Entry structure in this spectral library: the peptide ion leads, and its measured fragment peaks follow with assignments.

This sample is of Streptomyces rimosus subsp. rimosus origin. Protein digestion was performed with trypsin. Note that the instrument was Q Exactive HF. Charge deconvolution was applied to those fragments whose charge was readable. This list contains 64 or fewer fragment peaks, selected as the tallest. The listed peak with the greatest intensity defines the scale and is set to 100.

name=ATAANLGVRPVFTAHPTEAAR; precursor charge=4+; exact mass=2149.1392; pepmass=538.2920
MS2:
m_z: 1978.061; height: 18; label: y19+
m_z: 1907.028; height: 20; label: y18+
m_z: 1890.011; height: 4; label: y18-NH3+
m_z: 1835.993; height: 17; label: y17+
m_z: 1818.960; height: 2; label: y17-NH3+
m_z: 1721.949; height: 7; label: y16+
m_z: 1608.862; height: 17; label: y15+
m_z: 1591.843; height: 3; label: y15-NH3+
m_z: 1435.749; height: 2; label: y13-NH3+
m_z: 1334.729; height: 3
m_z: 1306.729; height: 3
m_z: 1197.679; height: 18; label: b12+
m_z: 1169.683; height: 8; label: a12+
m_z: 1126.639; height: 13
m_z: 1109.623; height: 2
m_z: 1098.646; height: 3
m_z: 1074.615; height: 23
m_z: 1057.547; height: 2
m_z: 1055.603; height: 7
m_z: 1027.604; height: 2
m_z: 1012.529; height: 2
m_z: 987.514; height: 4
m_z: 890.456; height: 6
m_z: 889.548; height: 2
m_z: 852.427; height: 2; label: y8+
m_z: 833.423; height: 2
m_z: 828.476; height: 4
m_z: 781.396; height: 13; label: y7+
m_z: 775.435; height: 4
m_z: 763.384; height: 3; label: y7-H2O+
m_z: 759.392; height: 9
m_z: 745.401; height: 14; label: b15-NH3++
m_z: 739.425; height: 2
m_z: 676.308; height: 3
m_z: 644.338; height: 100; label: y6+
m_z: 627.314; height: 2; label: y6-NH3+
m_z: 626.326; height: 3; label: y6-H2O+
m_z: 604.390; height: 2
m_z: 548.298; height: 2
m_z: 547.278; height: 7
m_z: 545.324; height: 3
m_z: 544.320; height: 2
m_z: 523.278; height: 2
m_z: 516.290; height: 2
m_z: 501.280; height: 4
m_z: 446.238; height: 3; label: y4+
m_z: 318.148; height: 2
m_z: 317.193; height: 5; label: y3+
m_z: 257.125; height: 4; label: int AAN
m_z: 235.119; height: 2; label: int HP
m_z: 231.098; height: 7; label: int TE
m_z: 226.119; height: 6; label: b3-H2O+
m_z: 213.088; height: 3; label: int TE-H2O
m_z: 205.065; height: 2
m_z: 203.103; height: 2; label: int TE-CO
m_z: 200.065; height: 8
m_z: 191.087; height: 2
m_z: 186.087; height: 3; label: int AN
m_z: 185.093; height: 3
m_z: 175.120; height: 9; label: y1+
m_z: 173.093; height: 12; label: b2+
m_z: 158.092; height: 2; label: y1-NH3+
m_z: 157.098; height: 2; label: int GV
m_z: 155.082; height: 12; label: b2-H2O+
END
Confidence: 99%